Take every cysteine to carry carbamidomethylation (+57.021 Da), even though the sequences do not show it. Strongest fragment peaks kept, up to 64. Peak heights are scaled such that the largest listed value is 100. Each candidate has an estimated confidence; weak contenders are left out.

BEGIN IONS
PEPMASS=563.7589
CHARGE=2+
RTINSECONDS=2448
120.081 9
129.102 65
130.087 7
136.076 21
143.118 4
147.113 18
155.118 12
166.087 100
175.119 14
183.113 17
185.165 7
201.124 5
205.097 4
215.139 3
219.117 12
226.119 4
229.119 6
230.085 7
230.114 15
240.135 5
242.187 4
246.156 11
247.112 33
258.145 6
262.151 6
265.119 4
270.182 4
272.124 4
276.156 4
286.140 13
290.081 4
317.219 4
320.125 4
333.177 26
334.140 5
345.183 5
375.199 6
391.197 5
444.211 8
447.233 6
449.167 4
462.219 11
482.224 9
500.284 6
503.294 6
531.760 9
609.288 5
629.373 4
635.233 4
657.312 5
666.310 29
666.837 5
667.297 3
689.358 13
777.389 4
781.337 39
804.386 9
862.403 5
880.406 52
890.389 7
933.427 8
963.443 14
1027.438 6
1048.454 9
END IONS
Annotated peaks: 120.081 immonium F, 129.102 y1-H2O, 130.087 y1-NH3, 147.113 y1, 183.113 b2-CH4SO, 219.117 a2, 247.112 b2, 258.145 y2-H2O, 272.124 int VDG, 276.156 y2, 320.125 int DGF, 333.177 y3, 334.140 int GFE, 444.211 y4-H2O, 449.167 int DGFE, 462.219 y4, 531.760 prec-CH4SO(2+), 609.288 y5, 666.310 y6, 781.337 y7, 862.403 y8-H2O, 880.406 y8, 963.443 y9-CH4SO, 1027.438 y9
Proposed sequence: VM[Oxidation]VDGFEGEK
Conf.: confident, 99%
Molecular formula: C48H75N11O18S
Theoretical neutral mass: 1125.5012 Da
Matched intensity: 52%
Protein: Serine--tRNA ligase, cytoplasmic (SARS1, P49591)
Measured neutral mass: 1125.503 Da
Order taken from the database: none

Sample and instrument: Material from Homo sapiens was analysed. Experimental condition: clinical group: histologically normal; time: fetal; material: liver; extract: basic reversed-phase peptide fractionation; method: basic reversed-phase fractionation, LTQ Orbitrap Elite; fraction: 22. Fragmented using HCD.